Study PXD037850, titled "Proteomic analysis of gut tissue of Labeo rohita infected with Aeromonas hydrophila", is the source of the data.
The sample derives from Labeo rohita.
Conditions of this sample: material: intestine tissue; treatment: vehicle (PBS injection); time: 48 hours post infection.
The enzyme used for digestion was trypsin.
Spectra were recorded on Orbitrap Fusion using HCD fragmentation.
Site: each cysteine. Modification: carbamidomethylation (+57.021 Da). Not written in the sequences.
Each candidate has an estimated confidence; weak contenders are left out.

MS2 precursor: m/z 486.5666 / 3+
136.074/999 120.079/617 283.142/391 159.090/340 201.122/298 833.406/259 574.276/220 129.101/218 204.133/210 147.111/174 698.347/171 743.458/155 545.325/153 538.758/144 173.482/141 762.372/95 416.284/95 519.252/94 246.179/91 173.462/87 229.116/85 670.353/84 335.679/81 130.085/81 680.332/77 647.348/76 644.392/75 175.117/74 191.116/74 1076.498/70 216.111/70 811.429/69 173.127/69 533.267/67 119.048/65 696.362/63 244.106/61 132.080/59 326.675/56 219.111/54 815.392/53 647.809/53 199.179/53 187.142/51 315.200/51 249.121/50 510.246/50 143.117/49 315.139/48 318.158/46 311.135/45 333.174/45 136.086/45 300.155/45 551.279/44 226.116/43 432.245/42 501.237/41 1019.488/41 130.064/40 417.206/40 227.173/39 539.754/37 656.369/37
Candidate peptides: {"YFAGWADKWEGK": 0.99}
Molecular formula: C71H92N16O18 | Calculated mass: 1456.6776 Da | Matched intensity: 62% | Backbone bonds with an ion: 11 of 11 | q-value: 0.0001 | Neutral mass: 1456.678 Da
Peak annotations:
  120.079 Imm-F
  129.101 y1-18
  130.085 y1-17
  136.074 Imm-Y
  147.111 y1
  159.090 Imm-W
  191.116 int. FA-28
  204.133 y2
  216.111 int. GW-28
  219.111 int. FA
  244.106 int. GW
  283.142 a2
  311.135 b2
  333.174 y3
  417.206 y7^2+
  501.237 y4-18
  510.246 y8^2+
  519.252 y4
  538.758 y9^2+
  574.276 y10^2+
  647.348 y5
  647.809 y11^2+
  762.372 y6
  815.392 y7-18
  833.406 y7
  1019.488 y8
  1076.498 y9